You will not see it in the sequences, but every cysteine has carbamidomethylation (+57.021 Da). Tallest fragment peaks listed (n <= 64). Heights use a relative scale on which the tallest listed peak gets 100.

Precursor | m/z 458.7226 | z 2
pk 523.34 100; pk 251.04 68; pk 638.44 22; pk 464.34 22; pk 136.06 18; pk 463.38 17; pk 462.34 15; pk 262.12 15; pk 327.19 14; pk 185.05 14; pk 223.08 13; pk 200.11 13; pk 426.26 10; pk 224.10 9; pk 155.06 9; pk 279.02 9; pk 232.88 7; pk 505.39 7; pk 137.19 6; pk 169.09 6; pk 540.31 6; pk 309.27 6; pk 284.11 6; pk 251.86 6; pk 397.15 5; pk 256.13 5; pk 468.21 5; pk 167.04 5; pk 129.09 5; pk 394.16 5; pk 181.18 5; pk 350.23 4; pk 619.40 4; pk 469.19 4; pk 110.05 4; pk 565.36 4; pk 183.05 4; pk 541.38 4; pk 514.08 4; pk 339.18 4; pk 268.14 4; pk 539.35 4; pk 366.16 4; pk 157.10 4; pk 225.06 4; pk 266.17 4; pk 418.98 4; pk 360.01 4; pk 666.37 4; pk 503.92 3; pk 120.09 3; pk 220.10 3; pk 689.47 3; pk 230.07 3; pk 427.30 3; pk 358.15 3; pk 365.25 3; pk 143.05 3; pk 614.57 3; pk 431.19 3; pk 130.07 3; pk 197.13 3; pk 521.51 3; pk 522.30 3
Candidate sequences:
* DYDPVAAR[+10.0083]	99%
PTMs: a heavy SILAC label on R8
Molecular formula: C33[13C]6H59N7[15N]4O14
Calculated mass: 915.4326 Da
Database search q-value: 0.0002
Protein: Microtubule-associated protein RP/EB family member 1 (MAPRE1, Q15691)
Organism: Homo sapiens
Neutral mass: 915.431 Da
Residues whose order the peaks leave open: D1-Y2
Peak identities:
185.05 y(1)
256.13 y(2)
327.19 y(3)
426.26 y(4)
523.34 y(5)
262.12 y(5)++
638.44 y(6)
279.02 b(2)
394.16 b(3)
251.04 a(2)
366.16 a(3)
136.06 imm. Y
427.30 y(4) isotope

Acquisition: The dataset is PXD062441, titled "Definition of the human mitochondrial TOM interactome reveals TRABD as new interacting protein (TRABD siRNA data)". The biological source of the sample is Homo sapiens. Recorded for this sample: strain: HEK293 Flp-In T-REx; material: whole cell lysate; medium: SILAC DMEM high glucose with 10% dialyzed FBS; time: 72 h after siRNA transfection; silac mix: TRABD siRNA versus non-targeting siRNA. Protease used: trypsin. MS/MS on Orbitrap Ascend, fragmentation by HCD. MS2 resolution: low (0.5 m/z tolerance).